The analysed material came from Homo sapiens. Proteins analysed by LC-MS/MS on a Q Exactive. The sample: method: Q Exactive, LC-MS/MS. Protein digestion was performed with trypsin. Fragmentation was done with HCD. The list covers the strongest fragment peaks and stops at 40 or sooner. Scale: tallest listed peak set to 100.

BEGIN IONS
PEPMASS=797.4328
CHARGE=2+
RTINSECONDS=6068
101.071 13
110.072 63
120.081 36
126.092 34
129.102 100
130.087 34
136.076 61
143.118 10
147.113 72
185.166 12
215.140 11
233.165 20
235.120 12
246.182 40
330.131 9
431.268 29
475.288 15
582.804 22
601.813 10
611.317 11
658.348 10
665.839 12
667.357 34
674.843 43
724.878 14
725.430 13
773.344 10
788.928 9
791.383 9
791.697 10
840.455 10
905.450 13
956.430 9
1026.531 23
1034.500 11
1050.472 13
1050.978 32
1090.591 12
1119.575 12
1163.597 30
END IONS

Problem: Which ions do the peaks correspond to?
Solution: y1 +K at 147.113 | y2 +V at 246.182 | y4 +TQ at 475.288 | y6 +HL at 725.430 | y7 +D at 840.455 | y8 +W at 1026.531 | y9 +H at 1163.597 | b3 +(+42.01)-FLK at 431.268 | b8 at 1119.575 | b10++ +TQ at 674.843 | y1-H2O at 129.102 | y1-NH3 at 130.087 | b9-H2O++ at 601.813 | b10-H2O++ at 665.839 | LT internal at 215.140 | imm Q at 101.071 | imm H at 110.072 | imm F at 120.081

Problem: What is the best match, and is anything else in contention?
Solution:
#1 (+42.01)-FLKHWDHLTQVK	90%
#2 FLK(+42.01)HWDHLTQVK	10%

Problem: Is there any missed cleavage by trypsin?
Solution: 1: after K3.

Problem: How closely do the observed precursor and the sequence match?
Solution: A theoretical m/z of 797.4305 puts the error at +2.9 ppm.

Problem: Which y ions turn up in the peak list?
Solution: y1, y2, y4, y6, y7, y8 and y9.

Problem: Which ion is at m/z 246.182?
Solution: For m/z 246.182, the assignment is y2: the last 2 residues (VK), charge 1+.